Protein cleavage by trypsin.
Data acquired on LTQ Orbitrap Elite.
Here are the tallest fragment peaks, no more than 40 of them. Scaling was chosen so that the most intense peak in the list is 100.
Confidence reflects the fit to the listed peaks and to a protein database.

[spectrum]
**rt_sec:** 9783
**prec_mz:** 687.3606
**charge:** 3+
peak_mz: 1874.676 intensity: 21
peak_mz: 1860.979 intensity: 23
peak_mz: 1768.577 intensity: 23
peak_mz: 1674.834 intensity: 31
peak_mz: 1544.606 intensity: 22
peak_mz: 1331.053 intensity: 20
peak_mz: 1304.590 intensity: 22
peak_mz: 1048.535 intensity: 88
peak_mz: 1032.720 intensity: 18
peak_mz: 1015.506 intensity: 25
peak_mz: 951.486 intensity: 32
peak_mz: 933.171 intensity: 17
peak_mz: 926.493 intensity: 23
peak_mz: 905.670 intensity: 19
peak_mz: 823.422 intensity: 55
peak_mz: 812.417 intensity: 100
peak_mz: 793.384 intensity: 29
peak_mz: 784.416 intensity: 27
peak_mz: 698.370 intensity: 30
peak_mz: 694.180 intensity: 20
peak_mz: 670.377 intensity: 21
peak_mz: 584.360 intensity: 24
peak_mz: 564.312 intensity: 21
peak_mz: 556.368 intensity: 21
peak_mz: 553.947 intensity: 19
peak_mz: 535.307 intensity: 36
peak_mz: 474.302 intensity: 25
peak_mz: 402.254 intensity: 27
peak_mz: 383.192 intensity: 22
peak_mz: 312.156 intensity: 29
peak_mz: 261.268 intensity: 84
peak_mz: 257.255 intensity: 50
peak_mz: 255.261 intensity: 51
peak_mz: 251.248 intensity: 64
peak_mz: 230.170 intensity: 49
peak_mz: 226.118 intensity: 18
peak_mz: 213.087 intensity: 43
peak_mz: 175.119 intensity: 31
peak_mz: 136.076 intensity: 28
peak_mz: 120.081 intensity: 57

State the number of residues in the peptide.
Its length is 16 residues.

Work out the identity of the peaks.
175.119 (y1 +R), 474.302 (y4 +SVI), 823.422 (y7 +FSD), 951.486 (y8 +Q), 1048.535 (y9 +P), 535.307 (b3 +[TMT6plex]-TFG), 698.370 (b4 +Y), 812.417 (b5 +N), 670.377 (a4), 784.416 (a5), 120.081 (imm F), 136.076 (imm Y), 230.170 (tag ion)

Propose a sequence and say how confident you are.
[TMT6plex]-TFGYNLSPQFSDSVIR (confidence 99%)